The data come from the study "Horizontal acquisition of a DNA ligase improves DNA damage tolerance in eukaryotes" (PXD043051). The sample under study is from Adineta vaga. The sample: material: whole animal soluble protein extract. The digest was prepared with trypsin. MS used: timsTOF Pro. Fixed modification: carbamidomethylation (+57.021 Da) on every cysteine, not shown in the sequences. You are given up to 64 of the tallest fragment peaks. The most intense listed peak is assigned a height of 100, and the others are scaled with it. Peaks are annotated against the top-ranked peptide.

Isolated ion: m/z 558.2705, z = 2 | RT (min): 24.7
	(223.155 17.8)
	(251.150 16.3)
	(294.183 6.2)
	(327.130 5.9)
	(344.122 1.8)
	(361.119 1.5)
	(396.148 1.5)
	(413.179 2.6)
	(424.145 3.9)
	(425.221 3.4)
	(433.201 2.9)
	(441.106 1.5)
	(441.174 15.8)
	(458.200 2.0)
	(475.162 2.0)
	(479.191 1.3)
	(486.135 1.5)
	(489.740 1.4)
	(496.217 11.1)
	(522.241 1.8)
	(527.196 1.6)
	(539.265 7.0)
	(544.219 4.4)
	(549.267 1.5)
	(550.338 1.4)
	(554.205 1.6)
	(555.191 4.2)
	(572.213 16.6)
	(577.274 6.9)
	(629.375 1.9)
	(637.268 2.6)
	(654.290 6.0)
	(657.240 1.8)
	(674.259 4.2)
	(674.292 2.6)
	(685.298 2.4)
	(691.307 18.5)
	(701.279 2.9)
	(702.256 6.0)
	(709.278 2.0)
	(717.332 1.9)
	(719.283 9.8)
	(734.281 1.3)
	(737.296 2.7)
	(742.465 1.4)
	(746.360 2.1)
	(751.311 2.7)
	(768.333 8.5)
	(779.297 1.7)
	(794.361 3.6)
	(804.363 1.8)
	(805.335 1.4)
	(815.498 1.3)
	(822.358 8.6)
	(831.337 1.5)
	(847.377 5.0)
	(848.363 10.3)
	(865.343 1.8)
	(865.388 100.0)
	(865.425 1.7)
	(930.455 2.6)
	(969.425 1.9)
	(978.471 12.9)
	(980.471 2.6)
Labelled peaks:
y2 294.183
y3 425.221
y4 539.265
y5 654.290
y6 768.333
y7 865.388
y7^2 433.201
y8 978.471
y8^2 489.740
b2 251.150
b5 577.274
b7 822.358
b8 969.425
y4-NH3 522.241
y5-NH3 637.268
y6-NH3 751.311
y7-H2O 847.377
y7-NH3 848.363
b6-NH3 674.292
b7-NH3 805.335
a2 223.155
a7 794.361
prec-H2O^2 549.267
internal PND 327.130
internal NDN 344.122
internal DNM 361.119
internal PNDN 441.174
internal NDNM 475.162
internal PNDNM 572.213
internal PNDNMF 719.283
Candidate peptides:
1. HLPNDNMFK | very high, 99%
Modified residues: none
Precursor error: +3.1 ppm
Share of listed intensity explained: 73%
Cleavages seen: 8 of 8
Observed mass: 1114.526 Da
Order taken from the database: none